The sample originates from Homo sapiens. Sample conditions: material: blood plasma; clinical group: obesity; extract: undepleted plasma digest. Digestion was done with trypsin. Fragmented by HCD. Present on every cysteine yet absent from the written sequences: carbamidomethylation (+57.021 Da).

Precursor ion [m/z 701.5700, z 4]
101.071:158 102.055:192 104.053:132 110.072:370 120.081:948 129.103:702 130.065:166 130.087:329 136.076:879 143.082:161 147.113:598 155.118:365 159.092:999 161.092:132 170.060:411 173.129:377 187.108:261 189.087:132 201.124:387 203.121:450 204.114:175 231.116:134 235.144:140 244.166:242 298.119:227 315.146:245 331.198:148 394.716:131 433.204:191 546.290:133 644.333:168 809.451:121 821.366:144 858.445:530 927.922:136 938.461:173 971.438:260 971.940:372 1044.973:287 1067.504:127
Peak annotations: 147.113: y1, 927.922: y15++, 971.438: y16++, 1044.973: y17++, 315.146: b2, 129.103: y1-H2O, 130.087: y1-NH3, 298.119: b2-NH3, 187.108: internal SV, 203.121: internal VM-CO, 231.116: internal VM, 101.071: Q immonium, 102.055: E immonium, 104.053: M immonium, 110.072: H immonium, 120.081: F immonium, 136.076: Y immonium, 159.092: W immonium, 971.940: y16++ M+1
Likeliest peptide: WQEGNVFSCSVMHEALHNHYTQK at M+1
Match confidence: weak
Precursor neutral mass: 2802.251 Da (M+1 peak)